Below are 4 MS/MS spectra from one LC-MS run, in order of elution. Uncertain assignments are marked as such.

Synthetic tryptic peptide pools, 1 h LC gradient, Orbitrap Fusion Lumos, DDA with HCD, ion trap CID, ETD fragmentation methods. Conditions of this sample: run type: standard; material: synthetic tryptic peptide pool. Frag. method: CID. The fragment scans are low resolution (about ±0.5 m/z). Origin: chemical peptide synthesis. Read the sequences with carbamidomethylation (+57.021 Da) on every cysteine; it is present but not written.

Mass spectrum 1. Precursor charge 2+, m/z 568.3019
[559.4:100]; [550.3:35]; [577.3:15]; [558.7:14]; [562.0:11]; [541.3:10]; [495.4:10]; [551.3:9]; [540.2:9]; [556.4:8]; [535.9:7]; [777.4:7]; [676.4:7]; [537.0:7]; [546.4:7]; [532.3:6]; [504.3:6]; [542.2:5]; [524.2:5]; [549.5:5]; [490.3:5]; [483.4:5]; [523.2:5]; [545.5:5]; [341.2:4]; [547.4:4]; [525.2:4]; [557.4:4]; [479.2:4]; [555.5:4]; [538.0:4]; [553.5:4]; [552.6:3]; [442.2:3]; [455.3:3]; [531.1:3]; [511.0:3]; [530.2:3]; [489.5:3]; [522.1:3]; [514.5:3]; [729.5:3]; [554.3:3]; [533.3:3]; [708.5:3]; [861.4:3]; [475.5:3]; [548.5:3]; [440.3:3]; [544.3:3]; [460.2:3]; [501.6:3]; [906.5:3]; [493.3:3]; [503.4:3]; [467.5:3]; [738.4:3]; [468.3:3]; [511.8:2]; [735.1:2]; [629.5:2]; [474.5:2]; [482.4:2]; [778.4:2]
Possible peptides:
  AGTETVSTTLR | very strong, 99%
Mods: none; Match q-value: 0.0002; Neutral mass: 1134.589 Da
Peak annotations:
[559.4:100] [parent-H2O^2]; [550.3:35] [unknown]; [577.3:15] [y(5)]; [558.7:14] [unknown]; [562.0:11] [unknown]; [541.3:10] [b(6)-H2O]; [495.4:10] [y(9)-H2O^2]; [551.3:9] [unknown]; [540.2:9] [unknown]; [556.4:8] [unknown]; [535.9:7] [unknown]; [777.4:7] [y(7)]; [676.4:7] [y(6)]; [537.0:7] [unknown]; [546.4:7] [unknown]; [532.3:6] [unknown]; [504.3:6] [unknown]; [542.2:5] [unknown]; [524.2:5] [unknown]; [549.5:5] [unknown]; [490.3:5] [y(4)]; [483.4:5] [unknown]; [523.2:5] [unknown]; [545.5:5] [unknown]; [341.2:4] [b(4)-H2O]; [547.4:4] [unknown]; [525.2:4] [unknown]; [557.4:4] [unknown]; [479.2:4] [unknown]; [555.5:4] [unknown]; [538.0:4] [unknown]; [553.5:4] [unknown]; [552.6:3] [unknown]; [442.2:3] [b(5)-H2O]; [455.3:3] [unknown]; [531.1:3] [unknown]; [511.0:3] [unknown]; [530.2:3] [unknown]; [489.5:3] [unknown]; [522.1:3] [unknown]; [514.5:3] [unknown]; [729.5:3] [unknown]; [554.3:3] [unknown]; [533.3:3] [unknown]; [708.5:3] [unknown]; [861.4:3] [unknown]; [475.5:3] [unknown]; [548.5:3] [unknown]; [440.3:3] [unknown]; [544.3:3] [unknown]; [460.2:3] [b(5)]; [501.6:3] [unknown]; [906.5:3] [y(8)]; [493.3:3] [unknown]; [503.4:3] [unknown]; [467.5:3] [unknown]; [738.4:3] [unknown]; [468.3:3] [unknown]; [511.8:2] [unknown]; [735.1:2] [unknown]; [629.5:2] [unknown]; [474.5:2] [unknown]; [482.4:2] [unknown]; [778.4:2] [y(7) M+1]

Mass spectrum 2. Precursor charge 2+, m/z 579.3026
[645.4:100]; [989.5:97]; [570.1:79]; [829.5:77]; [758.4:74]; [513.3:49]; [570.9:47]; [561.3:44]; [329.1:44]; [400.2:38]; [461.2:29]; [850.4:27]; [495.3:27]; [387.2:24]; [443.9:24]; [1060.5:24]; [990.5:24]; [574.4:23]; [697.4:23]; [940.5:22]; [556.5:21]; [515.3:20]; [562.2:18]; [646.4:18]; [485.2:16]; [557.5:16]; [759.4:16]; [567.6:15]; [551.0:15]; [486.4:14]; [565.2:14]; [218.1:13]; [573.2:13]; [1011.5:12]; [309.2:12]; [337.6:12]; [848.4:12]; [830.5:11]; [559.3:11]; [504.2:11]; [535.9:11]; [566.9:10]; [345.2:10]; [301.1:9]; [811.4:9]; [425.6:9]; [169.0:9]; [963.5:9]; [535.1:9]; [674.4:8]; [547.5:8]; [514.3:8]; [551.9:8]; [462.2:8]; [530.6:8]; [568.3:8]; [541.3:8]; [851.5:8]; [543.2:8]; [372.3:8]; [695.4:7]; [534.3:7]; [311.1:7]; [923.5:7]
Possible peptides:
  PACALALNEAK | very strong, 99%
Mods: only the fixed ones; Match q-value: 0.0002; Neutral mass: 1156.591 Da
Peak annotations:
[645.4:100] [y(6)]; [989.5:97] [y(9)]; [570.1:79] [parent-H2O^2]; [829.5:77] [y(8)]; [758.4:74] [y(7)]; [513.3:49] [b(5)]; [570.9:47] [unknown]; [561.3:44] [unknown]; [329.1:44] [b(3)]; [400.2:38] [b(4)]; [461.2:29] [y(4)]; [850.4:27] [unknown]; [495.3:27] [y(9)^2 or b(5)-H2O]; [387.2:24] [unknown]; [443.9:24] [unknown]; [1060.5:24] [y(10)]; [990.5:24] [y(9) M+1]; [574.4:23] [y(5)]; [697.4:23] [b(7)]; [940.5:22] [b(9)]; [556.5:21] [unknown]; [515.3:20] [unknown]; [562.2:18] [unknown]; [646.4:18] [y(6) M+1]; [485.2:16] [a(5)]; [557.5:16] [unknown]; [759.4:16] [y(7) M+1]; [567.6:15] [unknown]; [551.0:15] [unknown]; [486.4:14] [unknown]; [565.2:14] [unknown]; [218.1:13] [y(2)]; [573.2:13] [unknown]; [1011.5:12] [b(10)]; [309.2:12] [unknown]; [337.6:12] [unknown]; [848.4:12] [unknown]; [830.5:11] [y(8) M+1]; [559.3:11] [unknown]; [504.2:11] [unknown]; [535.9:11] [unknown]; [566.9:10] [unknown]; [345.2:10] [unknown]; [301.1:9] [a(3)]; [811.4:9] [b(8)]; [425.6:9] [unknown]; [169.0:9] [b(2)]; [963.5:9] [unknown]; [535.1:9] [unknown]; [674.4:8] [unknown]; [547.5:8] [unknown]; [514.3:8] [b(5) M+1]; [551.9:8] [unknown]; [462.2:8] [y(4) M+1]; [530.6:8] [unknown]; [568.3:8] [unknown]; [541.3:8] [unknown]; [851.5:8] [unknown]; [543.2:8] [unknown]; [372.3:8] [a(4)]; [695.4:7] [unknown]; [534.3:7] [unknown]; [311.1:7] [b(3)-H2O]; [923.5:7] [b(9)-NH3]

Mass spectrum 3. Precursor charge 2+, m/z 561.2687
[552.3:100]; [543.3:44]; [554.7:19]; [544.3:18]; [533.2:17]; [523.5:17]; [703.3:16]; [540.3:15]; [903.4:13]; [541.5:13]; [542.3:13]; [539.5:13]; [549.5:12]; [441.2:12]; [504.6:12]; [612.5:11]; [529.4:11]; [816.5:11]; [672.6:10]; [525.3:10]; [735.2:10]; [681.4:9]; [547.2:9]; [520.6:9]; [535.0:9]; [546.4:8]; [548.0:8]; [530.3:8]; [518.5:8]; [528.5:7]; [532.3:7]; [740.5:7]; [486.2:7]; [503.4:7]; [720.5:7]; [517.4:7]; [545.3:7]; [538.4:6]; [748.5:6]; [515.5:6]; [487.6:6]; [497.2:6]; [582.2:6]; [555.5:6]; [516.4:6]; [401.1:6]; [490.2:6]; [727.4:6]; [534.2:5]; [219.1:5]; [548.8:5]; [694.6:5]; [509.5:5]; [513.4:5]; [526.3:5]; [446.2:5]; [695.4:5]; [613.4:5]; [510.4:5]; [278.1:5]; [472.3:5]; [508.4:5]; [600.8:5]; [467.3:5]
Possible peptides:
  M(ox)ASLYVGDLH | very strong, 99%
Mods: oxidation on M1; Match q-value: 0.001; Neutral mass: 1120.523 Da
Peak annotations:
[552.3:100] [parent-H2O^2]; [543.3:44] [unknown]; [554.7:19] [unknown]; [544.3:18] [unknown]; [533.2:17] [unknown]; [523.5:17] [unknown]; [703.3:16] [y(6)]; [540.3:15] [y(5)]; [903.4:13] [y(8)]; [541.5:13] [unknown]; [542.3:13] [unknown]; [539.5:13] [unknown]; [549.5:12] [unknown]; [441.2:12] [y(4)]; [504.6:12] [unknown]; [612.5:11] [unknown]; [529.4:11] [unknown]; [816.5:11] [y(7)]; [672.6:10] [unknown]; [525.3:10] [unknown]; [735.2:10] [unknown]; [681.4:9] [b(6)]; [547.2:9] [unknown]; [520.6:9] [unknown]; [535.0:9] [unknown]; [546.4:8] [unknown]; [548.0:8] [unknown]; [530.3:8] [unknown]; [518.5:8] [unknown]; [528.5:7] [unknown]; [532.3:7] [unknown]; [740.5:7] [unknown]; [486.2:7] [unknown]; [503.4:7] [unknown]; [720.5:7] [unknown]; [517.4:7] [unknown]; [545.3:7] [unknown]; [538.4:6] [unknown]; [748.5:6] [unknown]; [515.5:6] [unknown]; [487.6:6] [unknown]; [497.2:6] [unknown]; [582.2:6] [b(5)]; [555.5:6] [unknown]; [516.4:6] [unknown]; [401.1:6] [b(4)-H2O]; [490.2:6] [unknown]; [727.4:6] [unknown]; [534.2:5] [unknown]; [219.1:5] [b(2)]; [548.8:5] [unknown]; [694.6:5] [unknown]; [509.5:5] [unknown]; [513.4:5] [unknown]; [526.3:5] [unknown]; [446.2:5] [unknown]; [695.4:5] [unknown]; [613.4:5] [unknown]; [510.4:5] [unknown]; [278.1:5] [a(3)]; [472.3:5] [unknown]; [508.4:5] [unknown]; [600.8:5] [unknown]; [467.3:5] [unknown]

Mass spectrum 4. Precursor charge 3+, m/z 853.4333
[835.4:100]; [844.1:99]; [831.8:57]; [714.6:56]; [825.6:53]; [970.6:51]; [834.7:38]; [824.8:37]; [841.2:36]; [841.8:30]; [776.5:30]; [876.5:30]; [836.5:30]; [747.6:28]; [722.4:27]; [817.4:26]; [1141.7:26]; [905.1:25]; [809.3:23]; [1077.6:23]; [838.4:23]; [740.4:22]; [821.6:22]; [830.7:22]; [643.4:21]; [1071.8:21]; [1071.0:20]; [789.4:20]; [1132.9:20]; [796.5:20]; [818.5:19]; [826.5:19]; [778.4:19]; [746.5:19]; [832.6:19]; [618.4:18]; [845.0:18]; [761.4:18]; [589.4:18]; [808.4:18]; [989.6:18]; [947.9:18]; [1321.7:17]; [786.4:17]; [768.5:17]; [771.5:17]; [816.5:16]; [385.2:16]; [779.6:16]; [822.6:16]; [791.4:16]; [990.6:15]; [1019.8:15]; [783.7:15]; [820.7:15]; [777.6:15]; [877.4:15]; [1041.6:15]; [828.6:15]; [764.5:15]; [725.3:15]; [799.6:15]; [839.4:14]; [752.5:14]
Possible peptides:
  EAM(ox)EWVIHKLNAEIEELTASAR as its M+2 isotope | weak, 40%
  EAM(ox)EWVIHKLN(deam)AEIEELTASAR as its M+1 isotope | very weak, 20%
  another sequence or form | weak, 40%
The extra dalton could be deamidation or an isotope peak.
Neutral mass: 2557.278 Da (M+2 peak)
Peak annotations (first sequence):
[835.4:100] [unknown]; [844.1:99] [unknown]; [831.8:57] [unknown]; [714.6:56] [unknown]; [825.6:53] [unknown]; [970.6:51] [unknown]; [834.7:38] [unknown]; [824.8:37] [unknown]; [841.2:36] [b(14)^2]; [841.8:30] [y(15)^2]; [776.5:30] [unknown]; [876.5:30] [y(8)]; [836.5:30] [unknown]; [747.6:28] [unknown]; [722.4:27] [unknown]; [817.4:26] [unknown]; [1141.7:26] [unknown]; [905.1:25] [unknown]; [809.3:23] [unknown]; [1077.6:23] [unknown]; [838.4:23] [unknown]; [740.4:22] [unknown]; [821.6:22] [unknown]; [830.7:22] [unknown]; [643.4:21] [unknown]; [1071.8:21] [unknown]; [1071.0:20] [unknown]; [789.4:20] [unknown]; [1132.9:20] [unknown]; [796.5:20] [unknown]; [818.5:19] [unknown]; [826.5:19] [unknown]; [778.4:19] [unknown]; [746.5:19] [unknown]; [832.6:19] [unknown]; [618.4:18] [y(6)]; [845.0:18] [unknown]; [761.4:18] [unknown]; [589.4:18] [unknown]; [808.4:18] [unknown]; [989.6:18] [y(9)]; [947.9:18] [y(17)^2]; [1321.7:17] [unknown]; [786.4:17] [unknown]; [768.5:17] [unknown]; [771.5:17] [unknown]; [816.5:16] [unknown]; [385.2:16] [unknown]; [779.6:16] [unknown]; [822.6:16] [unknown]; [791.4:16] [unknown]; [990.6:15] [unknown]; [1019.8:15] [unknown]; [783.7:15] [unknown]; [820.7:15] [unknown]; [777.6:15] [unknown]; [877.4:15] [y(8) M+1]; [1041.6:15] [unknown]; [828.6:15] [unknown]; [764.5:15] [unknown]; [725.3:15] [unknown]; [799.6:15] [unknown]; [839.4:14] [unknown]; [752.5:14] [unknown]